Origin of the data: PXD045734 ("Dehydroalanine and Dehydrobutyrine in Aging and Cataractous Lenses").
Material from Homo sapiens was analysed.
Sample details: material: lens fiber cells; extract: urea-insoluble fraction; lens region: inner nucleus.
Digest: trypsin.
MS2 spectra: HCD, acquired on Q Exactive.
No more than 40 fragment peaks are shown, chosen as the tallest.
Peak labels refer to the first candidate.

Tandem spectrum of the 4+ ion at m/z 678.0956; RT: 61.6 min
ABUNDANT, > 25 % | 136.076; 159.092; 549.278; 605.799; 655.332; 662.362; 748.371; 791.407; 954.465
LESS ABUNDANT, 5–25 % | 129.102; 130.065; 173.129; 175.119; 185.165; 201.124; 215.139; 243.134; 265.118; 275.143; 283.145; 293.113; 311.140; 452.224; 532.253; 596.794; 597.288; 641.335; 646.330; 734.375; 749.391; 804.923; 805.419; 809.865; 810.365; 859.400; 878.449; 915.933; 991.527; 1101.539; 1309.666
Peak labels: 175.12: y(1); 452.22: y(3); 549.28: y(4); 275.14: y(4)++; 662.36: y(5); 791.41: y(6); 954.47: y(7); 1101.54: y(8); 243.13: b(2); 605.80: b(10)++; 1309.67: b(11); 655.33: b(11)++; 748.37: b(12)++; 804.92: b(13)++; 878.45: b(14)++; 532.25: y(4)-NH3; 596.79: b(10)-H2O++; 597.29: b(10)-NH3++; 646.33: b(11)-H2O++; 215.14: a(2); 265.12: internal-YE-CO; 283.15: internal-FY-CO; 293.11: internal-YE; 311.14: internal-FY; 136.08: imm. Y; 159.09: imm. W; 805.42: b(13)++ iso1
Candidate peptides:
1. EIHSC[Carbamidomethyl]K[Carbamidomethyl]VLEGVWIFYELPNYR: 35%
2. EIH[Carbamidomethyl]SC[Carbamidomethyl]KVLEGVWIFYELPNYR: 25%
3. EIHSC[Carbamidomethyl]KVLE[Carbamidomethyl]GVWIFYELPNYR: 10%
These differ only in where the modification sits.
Precursor neutral mass: 2708.353 Da